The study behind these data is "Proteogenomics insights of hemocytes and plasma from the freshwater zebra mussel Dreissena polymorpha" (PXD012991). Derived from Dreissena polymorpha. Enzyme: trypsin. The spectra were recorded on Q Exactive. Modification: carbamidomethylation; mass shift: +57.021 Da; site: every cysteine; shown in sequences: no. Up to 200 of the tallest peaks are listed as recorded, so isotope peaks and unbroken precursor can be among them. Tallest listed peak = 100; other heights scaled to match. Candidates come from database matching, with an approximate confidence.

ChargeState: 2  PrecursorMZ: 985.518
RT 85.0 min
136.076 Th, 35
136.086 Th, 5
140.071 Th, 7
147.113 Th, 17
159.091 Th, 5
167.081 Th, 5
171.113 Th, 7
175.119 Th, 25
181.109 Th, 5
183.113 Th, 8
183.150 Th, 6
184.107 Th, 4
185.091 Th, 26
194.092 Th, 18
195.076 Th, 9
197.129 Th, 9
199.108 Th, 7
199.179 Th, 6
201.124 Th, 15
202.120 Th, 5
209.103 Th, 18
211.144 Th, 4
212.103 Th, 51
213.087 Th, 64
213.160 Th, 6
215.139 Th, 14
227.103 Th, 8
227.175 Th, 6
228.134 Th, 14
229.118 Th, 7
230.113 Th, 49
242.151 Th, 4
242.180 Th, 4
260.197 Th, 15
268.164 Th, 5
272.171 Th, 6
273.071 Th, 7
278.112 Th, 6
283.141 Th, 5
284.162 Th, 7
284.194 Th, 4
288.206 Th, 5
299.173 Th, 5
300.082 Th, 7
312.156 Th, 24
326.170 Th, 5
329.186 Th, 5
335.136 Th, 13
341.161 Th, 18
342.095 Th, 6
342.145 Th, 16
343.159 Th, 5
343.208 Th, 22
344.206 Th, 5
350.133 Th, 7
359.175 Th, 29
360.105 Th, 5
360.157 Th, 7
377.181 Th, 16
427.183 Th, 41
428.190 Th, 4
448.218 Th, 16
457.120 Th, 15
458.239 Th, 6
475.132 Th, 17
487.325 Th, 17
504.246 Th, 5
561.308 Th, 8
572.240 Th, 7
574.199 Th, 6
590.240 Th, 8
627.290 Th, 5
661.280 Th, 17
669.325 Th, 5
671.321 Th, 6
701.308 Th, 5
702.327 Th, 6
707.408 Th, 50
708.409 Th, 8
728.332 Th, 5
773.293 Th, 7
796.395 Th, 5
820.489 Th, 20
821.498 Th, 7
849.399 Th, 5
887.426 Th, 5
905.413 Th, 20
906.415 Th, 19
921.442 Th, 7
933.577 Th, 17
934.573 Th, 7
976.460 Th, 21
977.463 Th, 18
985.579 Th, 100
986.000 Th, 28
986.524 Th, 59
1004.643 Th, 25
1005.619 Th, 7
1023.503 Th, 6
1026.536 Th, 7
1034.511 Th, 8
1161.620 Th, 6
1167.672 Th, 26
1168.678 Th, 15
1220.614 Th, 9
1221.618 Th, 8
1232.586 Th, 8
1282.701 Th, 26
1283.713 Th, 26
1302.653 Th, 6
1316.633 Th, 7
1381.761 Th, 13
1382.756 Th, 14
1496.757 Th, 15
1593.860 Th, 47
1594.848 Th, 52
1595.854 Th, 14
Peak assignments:
147.113	y1 +K
260.197	y2 +L
487.325	y4 +NI
707.408	y6 +GY
820.489	y7 +L
933.577	y8 +L
1167.672	y10 +YA
1282.701	y11 +D
1381.761	y12 +V
1593.860	y14 +PD
230.113	b2 +QT
377.181	b3 +F
212.103	b2-H2O
213.087	b2-NH3
359.175	b3-H2O
360.157	b3-NH3
572.240	b5-NH3
202.120	a2
284.194	int(LLG)
312.156	int(PDV)
335.136	int(GYN)
350.133	int(DYA)
427.183	int(PDVD)
448.218	int(LGYN)
661.280	int(PDVDYA)
136.076	Imm-Y
428.190	int(PDVD) isotope
708.409	y6 isotope
821.498	y7 isotope
934.573	y8 isotope
1168.678	y10 isotope
1283.713	y11 isotope
1382.756	y12 isotope
Candidate: QTFPDVDYALLGYNILK
Conf.: high, 99%
Modifications: none | Matched intensity: 43% | Backbone bonds with an ion: 11 of 16 | Observed mass: 1969.021 Da | Residues whose order the peaks leave open: Q1-T2, P4-D5, Y8-A9, G12-Y13, N14-I15